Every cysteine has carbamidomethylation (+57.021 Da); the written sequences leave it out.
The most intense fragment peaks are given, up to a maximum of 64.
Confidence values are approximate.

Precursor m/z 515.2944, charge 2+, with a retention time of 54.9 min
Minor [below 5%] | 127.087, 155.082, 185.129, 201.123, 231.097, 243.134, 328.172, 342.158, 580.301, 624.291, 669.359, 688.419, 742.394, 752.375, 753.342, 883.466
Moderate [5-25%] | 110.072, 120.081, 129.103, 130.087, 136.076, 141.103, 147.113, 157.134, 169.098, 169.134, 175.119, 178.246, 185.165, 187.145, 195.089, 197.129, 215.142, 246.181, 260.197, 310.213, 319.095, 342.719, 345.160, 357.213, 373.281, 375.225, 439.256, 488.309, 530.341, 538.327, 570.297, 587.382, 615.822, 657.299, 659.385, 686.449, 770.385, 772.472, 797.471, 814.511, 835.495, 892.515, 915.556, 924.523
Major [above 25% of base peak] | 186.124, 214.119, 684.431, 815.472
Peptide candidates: {"HGFVTDLLK": 0.90}
Elemental formula: C48H76N12O13
Theoretical neutral mass: 1028.5655 Da
Mass error: +8.5 ppm
Share of listed intensity explained: 26%
Cleavages seen: 7 of 8
Ion assignments:
* 147.11 = y1
* 260.20 = y2
* 373.28 = y3
* 488.31 = y4
* 688.42 = y6
* 835.50 = y7
* 892.52 = y8
* 195.09 = b2
* 342.16 = b3
* 657.30 = b6
* 770.39 = b7
* 883.47 = b8
* 129.10 = y1-H2O
* 130.09 = y1-NH3
* 752.38 = b7-H2O
* 742.39 = a7
* 110.07 = immonium H
* 120.08 = immonium F
Likely also present: NVMPVLEVK, 2+, precursor 514.79. Ions: b2 214.12, y2 246.18, b3 345.16, y3 375.23, y5 587.38, y6 684.43, y7 815.47

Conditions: Source organism: Moorella thermoacetica ATCC 39073. Sample conditions: strain: ATCC 39073. The proteins had been digested by trypsin. Data were collected with HCD fragmentation on Orbitrap Fusion Lumos.